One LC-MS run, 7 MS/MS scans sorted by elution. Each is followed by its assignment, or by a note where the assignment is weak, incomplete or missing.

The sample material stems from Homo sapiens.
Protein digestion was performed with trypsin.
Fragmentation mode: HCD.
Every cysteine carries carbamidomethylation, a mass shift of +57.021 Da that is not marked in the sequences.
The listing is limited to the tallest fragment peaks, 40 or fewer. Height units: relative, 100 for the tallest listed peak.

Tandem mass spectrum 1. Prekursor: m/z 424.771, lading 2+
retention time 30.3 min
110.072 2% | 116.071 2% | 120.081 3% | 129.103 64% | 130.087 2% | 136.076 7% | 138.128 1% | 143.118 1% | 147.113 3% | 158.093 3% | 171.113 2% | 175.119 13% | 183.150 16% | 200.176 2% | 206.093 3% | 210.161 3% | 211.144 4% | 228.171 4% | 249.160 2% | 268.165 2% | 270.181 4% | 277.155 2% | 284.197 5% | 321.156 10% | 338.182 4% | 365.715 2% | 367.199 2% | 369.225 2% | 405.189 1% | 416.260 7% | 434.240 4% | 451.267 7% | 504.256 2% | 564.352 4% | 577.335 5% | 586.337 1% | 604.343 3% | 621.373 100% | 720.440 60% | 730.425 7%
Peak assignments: immonium Y = 136.076 | int(GL-CO) = 143.118 | y1-NH3 = 158.093 | int(GL) = 171.113 | y1 = 175.119 | a2 = 200.176 | b2-H2O = 210.161 | b2-NH3 = 211.144 | b2 = 228.171 | int(LY-CO) = 249.160 | b3-NH3 = 268.165 | int(VGL) = 270.181 | int(LY) = 277.155 | int(GLL) = 284.197 | y2-NH3 = 321.156 | y2 = 338.182 | p-NH3++ = 416.260 | y3-NH3 = 434.240 | y3 = 451.267 | y4 = 564.352 | y5-NH3 = 604.343 | y5 = 621.373 | y6 = 720.440
Putative IDs: {"KVGLLYR": "firm, 99%"}

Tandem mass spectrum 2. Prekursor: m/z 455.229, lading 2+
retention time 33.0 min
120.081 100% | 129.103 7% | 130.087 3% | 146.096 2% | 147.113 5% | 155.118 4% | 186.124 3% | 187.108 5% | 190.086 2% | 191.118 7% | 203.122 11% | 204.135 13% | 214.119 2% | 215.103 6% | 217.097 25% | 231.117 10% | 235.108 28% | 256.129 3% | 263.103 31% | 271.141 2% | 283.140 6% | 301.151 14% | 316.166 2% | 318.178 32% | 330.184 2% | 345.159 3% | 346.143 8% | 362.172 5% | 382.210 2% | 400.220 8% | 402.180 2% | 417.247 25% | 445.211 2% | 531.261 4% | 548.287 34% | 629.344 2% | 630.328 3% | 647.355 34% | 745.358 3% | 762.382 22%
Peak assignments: immonium F = 120.081 | y1-H2O = 129.103 | y1-NH3 = 130.087 | y1 = 147.113 | y2-H2O = 186.124 | y2-NH3 = 187.108 | int(VM-CO) = 203.122 | y2 = 204.135 | int(VN) = 214.119 | int(DV) = 215.103 | int(VM) = 231.117 | a2 = 235.108 | b2 = 263.103 | int(VNG) = 271.141 | y3-NH3 = 301.151 | y3 = 318.178 | int(VMV) = 330.184 | int(MVN) = 345.159 | int(DVM) = 346.143 | b3 = 362.172 | y4-NH3 = 400.220 | int(MVNG) = 402.180 | y4 = 417.247 | int(DVMV) = 445.211 | y5-NH3 = 531.261 | y5 = 548.287 | y6-NH3 = 630.328 | y6 = 647.355 | y7-NH3 = 745.358 | y7 = 762.382
Putative IDs: {"FDVMVNGK": "firm, 99%"}

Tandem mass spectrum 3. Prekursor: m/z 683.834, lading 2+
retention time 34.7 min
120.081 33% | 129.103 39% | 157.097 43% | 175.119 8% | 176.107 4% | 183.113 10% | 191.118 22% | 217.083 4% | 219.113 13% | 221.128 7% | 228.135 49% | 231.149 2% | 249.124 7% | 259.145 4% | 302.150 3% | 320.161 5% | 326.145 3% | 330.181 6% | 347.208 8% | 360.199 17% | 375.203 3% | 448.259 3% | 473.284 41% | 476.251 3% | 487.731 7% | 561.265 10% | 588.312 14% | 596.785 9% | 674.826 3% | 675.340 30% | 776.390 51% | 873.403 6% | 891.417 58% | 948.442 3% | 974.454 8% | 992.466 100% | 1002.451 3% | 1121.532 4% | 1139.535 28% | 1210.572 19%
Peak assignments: immonium F = 120.081 | a2 = 129.103 | b2 = 157.097 | y1 = 175.119 | int(AF-CO) = 191.118 | int(TN[+0.9840]) = 217.083 | int(AF) = 219.113 | int(FT-CO) = 221.128 | b3 = 228.135 | int(FT) = 249.124 | int(AFT-H2O) = 302.150 | int(AFT) = 320.161 | a4 = 347.208 | y3 = 360.199 | b4 = 375.203 | a5 = 448.259 | y4 = 473.284 | b5 = 476.251 | y9-H2O++ = 487.731 | y10-H2O++ = 561.265 | y5 = 588.312 | y11-H2O++ = 596.785 | p-H2O++ = 674.826 | y6 = 675.340 | y7 = 776.390 | y8-H2O = 873.403 | y8 = 891.417 | y9-H2O = 974.454 | y9 = 992.466 | y10-H2O = 1121.532 | y10 = 1139.535 | y11 = 1210.572
Putative IDs: {"GVAFTN[+0.9840]TSDLGQR": "firm, 99%"}

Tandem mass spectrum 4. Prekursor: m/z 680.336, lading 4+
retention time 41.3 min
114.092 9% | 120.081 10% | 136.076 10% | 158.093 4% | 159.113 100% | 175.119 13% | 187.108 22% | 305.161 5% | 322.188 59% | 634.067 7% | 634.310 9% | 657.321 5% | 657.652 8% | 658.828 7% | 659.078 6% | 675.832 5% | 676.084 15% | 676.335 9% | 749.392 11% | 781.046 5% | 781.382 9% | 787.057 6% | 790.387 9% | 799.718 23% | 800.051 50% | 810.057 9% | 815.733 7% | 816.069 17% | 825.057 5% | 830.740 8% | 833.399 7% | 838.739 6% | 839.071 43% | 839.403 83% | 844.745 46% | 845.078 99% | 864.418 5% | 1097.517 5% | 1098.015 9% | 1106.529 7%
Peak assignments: immonium F = 120.081 | immonium Y = 136.076 | y1-NH3 = 158.093 | a2 = 159.113 | y1 = 175.119 | b2 = 187.108 | y2-NH3 = 305.161 | y2 = 322.188 | b16+++ = 657.321 | b16+++ isotope = 657.652 | p-H2O++++ = 675.832 | p-NH3++++ = 676.084 | p-NH3++++ isotope = 676.335 | y7 = 749.392 | b21+++ = 799.718 | b21+++ isotope = 800.051 | y20+++ = 815.733 | y20+++ isotope = 816.069 | y21+++ = 844.745 | y21+++ isotope = 845.078 | y8 = 864.418
Putative IDs: {"SVSSGYNFRFARYYRDAAGVEFR": "good, 90%"}

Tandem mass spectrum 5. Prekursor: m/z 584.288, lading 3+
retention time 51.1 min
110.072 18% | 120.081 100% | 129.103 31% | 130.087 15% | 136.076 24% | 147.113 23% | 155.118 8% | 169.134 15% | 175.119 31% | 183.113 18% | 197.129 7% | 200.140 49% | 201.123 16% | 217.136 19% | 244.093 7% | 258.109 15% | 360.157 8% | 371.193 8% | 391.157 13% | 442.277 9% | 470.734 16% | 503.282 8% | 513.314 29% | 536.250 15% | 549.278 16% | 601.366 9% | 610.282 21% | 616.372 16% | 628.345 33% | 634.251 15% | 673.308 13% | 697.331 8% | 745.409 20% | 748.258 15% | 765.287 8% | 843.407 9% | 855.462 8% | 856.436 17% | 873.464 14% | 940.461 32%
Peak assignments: immonium F = 120.081 | y1-H2O = 129.103 | y1-NH3 = 130.087 | y1 = 147.113 | b2 = 244.093 | int(LQE) = 371.193 | b3 = 391.157 | y4 = 503.282 | y5 = 616.372 | b5 = 634.251 | y6 = 745.409 | b6-NH3 = 748.258 | b6 = 765.287 | y7-H2O = 855.462 | y7-NH3 = 856.436 | y7 = 873.464
Putative IDs: {"QDFDQMLQEIQEVK": "good, 90%"}

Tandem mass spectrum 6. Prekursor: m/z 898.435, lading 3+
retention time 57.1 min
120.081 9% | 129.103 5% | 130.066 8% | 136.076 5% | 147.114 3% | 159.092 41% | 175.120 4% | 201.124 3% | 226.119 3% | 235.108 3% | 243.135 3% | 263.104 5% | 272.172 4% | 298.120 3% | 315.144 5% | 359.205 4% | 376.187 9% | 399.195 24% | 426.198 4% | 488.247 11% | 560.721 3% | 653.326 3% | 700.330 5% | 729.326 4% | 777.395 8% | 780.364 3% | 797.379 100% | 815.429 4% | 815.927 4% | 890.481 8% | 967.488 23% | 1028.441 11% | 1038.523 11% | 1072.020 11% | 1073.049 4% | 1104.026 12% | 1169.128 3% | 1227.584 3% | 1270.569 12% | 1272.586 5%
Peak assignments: immonium W = 159.092 | y1 = 175.120 | int(PGA) = 226.119 | int(IE) = 243.135 | y2 = 272.172 | int(WAG) = 315.144 | y3 = 359.205 | y7++ = 399.195 | int(PGAAE) = 426.198 | y4 = 488.247 | y6 = 700.330 | y7 = 797.379 | y9 = 967.488 | y10 = 1038.523
Putative IDs: {"VVPGAAENIEDMLEWAGIPPDESPR via the M+1 peak": "fair, 75%", "VVPGAAEN[+0.9840]IEDMLEWAGIPPDESPR": "speculative, 15%"}
Deamidation and a 13C precursor both add about 1 Da.

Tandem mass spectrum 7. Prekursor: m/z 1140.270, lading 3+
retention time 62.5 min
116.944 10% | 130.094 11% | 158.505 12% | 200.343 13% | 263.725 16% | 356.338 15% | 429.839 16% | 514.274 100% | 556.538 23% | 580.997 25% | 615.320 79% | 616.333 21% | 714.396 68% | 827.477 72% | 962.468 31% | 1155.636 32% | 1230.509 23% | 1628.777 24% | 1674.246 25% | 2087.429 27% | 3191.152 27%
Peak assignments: b4 = 514.274 | y5 = 615.320 | y6 = 714.396 | y7 = 827.477 | b8 = 962.468 | y10 = 1155.636
Putative IDs: {"IWDVADYVIPAQGENVFFVVTNLIVTPNQR via the M+1 peak": "tentative, 60%"}